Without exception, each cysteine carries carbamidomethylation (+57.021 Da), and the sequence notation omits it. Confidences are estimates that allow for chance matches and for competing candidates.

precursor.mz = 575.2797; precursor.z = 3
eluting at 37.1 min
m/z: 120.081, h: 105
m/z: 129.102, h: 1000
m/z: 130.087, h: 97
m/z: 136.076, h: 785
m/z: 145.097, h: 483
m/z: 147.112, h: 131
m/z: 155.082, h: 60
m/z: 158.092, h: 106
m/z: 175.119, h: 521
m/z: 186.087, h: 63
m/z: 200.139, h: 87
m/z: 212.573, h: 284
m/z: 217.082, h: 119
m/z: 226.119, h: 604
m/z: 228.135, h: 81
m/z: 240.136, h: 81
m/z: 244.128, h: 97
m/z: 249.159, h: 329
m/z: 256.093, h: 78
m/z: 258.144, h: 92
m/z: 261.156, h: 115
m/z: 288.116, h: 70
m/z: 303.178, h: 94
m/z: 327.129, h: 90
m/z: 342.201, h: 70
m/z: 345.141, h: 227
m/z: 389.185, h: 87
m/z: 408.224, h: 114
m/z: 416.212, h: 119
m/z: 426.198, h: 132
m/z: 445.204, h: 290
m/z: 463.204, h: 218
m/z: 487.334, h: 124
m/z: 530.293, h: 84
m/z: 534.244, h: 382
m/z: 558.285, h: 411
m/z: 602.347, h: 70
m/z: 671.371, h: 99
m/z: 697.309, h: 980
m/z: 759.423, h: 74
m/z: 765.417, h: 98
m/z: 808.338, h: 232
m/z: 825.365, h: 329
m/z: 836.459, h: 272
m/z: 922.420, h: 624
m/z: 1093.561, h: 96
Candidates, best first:
* NSKDIIMPQYACQR (prob. 99%)
PTMs: only the fixed ones | Elemental formula: C72H118N22O23S2 | Precursor error: -0.5 ppm | Explained intensity: 55% | Observed mass: 1722.817 Da
Annotated peaks:
136.08,imm(Y)
158.09,y1-NH3
175.12,y1
226.12,int PQ
244.13,int KD
303.18,y2
342.20,int DII
445.20,b4
463.20,y3
530.29,a5
534.24,y4
558.29,b5
671.37,b6
697.31,y5
808.34,y6-NH3
825.37,y6
922.42,y7
Another precursor seems to contribute: TADSANAEQAYDALKR (3+), giving b3 288.12, y4 487.33, y7 836.46, y9 1093.56

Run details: Sample organism: Hyphomicrobium sp. MC8b. Differential label-free shotgun proteomics of the unsequenced dichloromethane-degrading bacterium Hyphomicrobium sp. MC8b grown with dichloromethane or methanol as sole carbon source (five biological replicates each in the study), searched against a pan-proteome database of 13 Hyphomicrobium genomes. The aim was to identify proteins needed for dichloromethane degradation, notably the DcmA dehalogenase. The sample: strain: MC8b; material: cells; medium: mineral minimal medium; time: exponential phase; genome: PRJEB40967. Digestion: trypsin. Tandem mass spectra were obtained on Q Exactive HF.